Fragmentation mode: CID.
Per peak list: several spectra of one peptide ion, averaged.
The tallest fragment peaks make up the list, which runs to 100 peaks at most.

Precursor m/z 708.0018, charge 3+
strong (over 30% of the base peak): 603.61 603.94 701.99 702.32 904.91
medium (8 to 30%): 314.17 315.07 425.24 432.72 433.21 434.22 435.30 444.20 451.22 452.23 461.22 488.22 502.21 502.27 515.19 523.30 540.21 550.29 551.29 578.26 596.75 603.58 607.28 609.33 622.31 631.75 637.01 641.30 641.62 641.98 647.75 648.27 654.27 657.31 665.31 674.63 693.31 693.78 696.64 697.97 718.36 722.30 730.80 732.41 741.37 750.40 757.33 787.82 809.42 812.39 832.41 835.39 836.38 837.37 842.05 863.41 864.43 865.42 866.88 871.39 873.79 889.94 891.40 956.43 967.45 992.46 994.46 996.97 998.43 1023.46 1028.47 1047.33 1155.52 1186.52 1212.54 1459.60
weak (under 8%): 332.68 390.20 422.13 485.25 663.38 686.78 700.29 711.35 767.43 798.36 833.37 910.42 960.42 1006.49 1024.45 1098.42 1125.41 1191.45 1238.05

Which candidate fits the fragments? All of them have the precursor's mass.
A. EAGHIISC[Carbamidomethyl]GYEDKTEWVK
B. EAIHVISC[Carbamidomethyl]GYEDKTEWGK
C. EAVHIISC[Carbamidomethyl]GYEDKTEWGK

B fits best.

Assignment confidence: 99%
Ions assigned:
702.32: p-NH3 3+
701.99: p-H2O 3+
603.94: y15 3+ isotope
603.61: y15 3+
904.91: y15 2+
451.22: b4
641.62: y16 3+ isotope
750.40: b7
992.46: y8
863.41: y7
836.38: y14 2+
502.21: y4-NH3
578.26: y9 2+
866.88: b15 2+
641.30: y16 3+
967.45: b9
1212.54: y10
488.22: y8-NH3 2+
550.29: b5
1459.60: y12
314.17: b3
996.97: y17 2+
433.21: b4-H2O
732.41: b7-H2O
1155.52: y9
686.78: y11 2+
390.20: y3
910.42: b8
663.38: b6